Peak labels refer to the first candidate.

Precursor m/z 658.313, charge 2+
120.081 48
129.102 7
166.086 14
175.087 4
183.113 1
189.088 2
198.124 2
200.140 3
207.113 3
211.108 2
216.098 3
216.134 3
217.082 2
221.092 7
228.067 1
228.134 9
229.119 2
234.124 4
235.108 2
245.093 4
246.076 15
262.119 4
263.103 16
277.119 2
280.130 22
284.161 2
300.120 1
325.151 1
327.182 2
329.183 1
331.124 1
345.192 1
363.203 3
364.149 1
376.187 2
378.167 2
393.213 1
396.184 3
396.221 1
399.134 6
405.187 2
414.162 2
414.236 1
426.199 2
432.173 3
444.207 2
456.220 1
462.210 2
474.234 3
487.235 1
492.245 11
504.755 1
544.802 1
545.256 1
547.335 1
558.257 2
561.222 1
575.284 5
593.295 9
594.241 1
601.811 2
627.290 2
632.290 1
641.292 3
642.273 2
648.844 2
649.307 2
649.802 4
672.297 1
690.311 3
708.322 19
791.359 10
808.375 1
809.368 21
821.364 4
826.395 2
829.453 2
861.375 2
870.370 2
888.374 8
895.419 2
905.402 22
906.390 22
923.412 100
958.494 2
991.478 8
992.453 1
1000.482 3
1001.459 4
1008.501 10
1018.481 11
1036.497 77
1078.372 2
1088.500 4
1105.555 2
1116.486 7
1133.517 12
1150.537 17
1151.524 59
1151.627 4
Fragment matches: b8 at 923.412 | b9 at 1036.497 | imm. F at 120.081 | y2 at 280.130 | b8-H2O at 905.402 | b8-NH3 at 906.390 | b7 at 809.368 | b6 at 708.322 | b10 at 1150.537 | y2-NH3 at 263.103 | y1 at 166.086 | b10-NH3 at 1133.517 | b9-H2O at 1018.481 | b4 at 492.245 | b7-H2O at 791.359 | a9 at 1008.501 | int. NL at 228.134 | b5 at 593.295 | b5-H2O at 575.284 | p-NH3++ at 649.802 | y2-H2O at 262.119 | b6-H2O at 690.311 | b4-H2O at 474.234 | int. TN at 216.098 | int. SF-CO at 207.113 | int. TDTN at 432.173 | b2 at 216.134 | int. NL-CO at 200.140 | b3 at 363.203 | b7-H2O++ at 396.184 | int. SF at 235.108 | b8++ at 462.210 | int. DTNL at 444.207 | int. TD at 217.082 | int. FET at 378.167 | a8 at 895.419 | int. TD-CO at 189.088 | b2-H2O at 198.124 | int. FE at 277.119 | p-H2O++ at 649.307 | b7++ at 405.187 | y3-NH3 at 376.187 | y3 at 393.213 | int. TNL at 329.183 | int. DTN at 331.124 | int. SFE at 364.149 | b3-H2O at 345.192
Likeliest peptide: KSFETDTNLNF (prob. 0.99)
Mods: none; Elemental formula: C58H86N14O21; Calculated monoisotopic mass: 1314.6092 Da; Share of listed intensity explained: 72%; Cleavages seen: 9 of 10; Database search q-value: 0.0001; Measured neutral mass: 1314.611 Da

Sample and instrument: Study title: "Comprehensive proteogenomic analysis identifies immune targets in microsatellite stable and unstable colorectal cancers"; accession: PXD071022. The sample is from Homo sapiens. Sample conditions: material: primary tumor tissue (colon); clinical group: colorectal adenocarcinoma; extract: HLA class I peptides (W6/32 immunoprecipitation). Measurement was carried out with no protease digestion. Spectra from Orbitrap Ascend.